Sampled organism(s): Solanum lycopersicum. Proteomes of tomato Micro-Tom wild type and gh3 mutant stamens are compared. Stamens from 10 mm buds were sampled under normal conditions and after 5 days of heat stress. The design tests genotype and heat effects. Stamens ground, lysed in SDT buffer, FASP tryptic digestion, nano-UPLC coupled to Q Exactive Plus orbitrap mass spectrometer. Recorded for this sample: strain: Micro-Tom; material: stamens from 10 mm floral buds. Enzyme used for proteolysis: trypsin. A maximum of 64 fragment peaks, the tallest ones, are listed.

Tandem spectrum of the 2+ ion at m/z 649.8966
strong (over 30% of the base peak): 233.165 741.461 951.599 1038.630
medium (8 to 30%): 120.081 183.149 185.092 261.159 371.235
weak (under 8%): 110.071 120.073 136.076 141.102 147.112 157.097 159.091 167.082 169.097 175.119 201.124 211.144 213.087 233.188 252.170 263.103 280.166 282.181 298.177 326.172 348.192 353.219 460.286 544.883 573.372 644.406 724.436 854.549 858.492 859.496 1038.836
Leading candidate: FLSPIPAIALTR
How sure: very high, 99%
Calculated monoisotopic mass: 1297.7758 Da
Backbone bonds with an ion: 8 of 11
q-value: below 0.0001
Protein match: Phospholipid/glycerol acyltransferase domain-containing protein (LOC101254424, A0A3Q7F5E5)
Location: 342-353
Protein's organism: Solanum lycopersicum
Precursor neutral mass: 1297.779 Da
What each peak is: 175.119 is y1; 460.286 is y4; 573.372 is y5; 644.406 is y6; 741.461 is y7; 371.235 is y7 2+; 854.549 is y8; 951.599 is y9; 1038.630 is y10; 261.159 is b2; 348.192 is b3; 724.436 is y7-NH3; 233.165 is a2; 141.102 is internal-PA-CO; 157.097 is internal-SP-CO; 167.082 is internal-SP-H2O; 169.097 is internal-PA; 183.149 is internal-PI-CO; 185.092 is internal-SP; 201.124 is internal-LS; 211.144 is internal-PI; 280.166 is internal-LSP-H2O; 282.181 is internal-IPA; 298.177 is internal-LSP; 353.219 is internal-PAIA; 120.081 is imm. F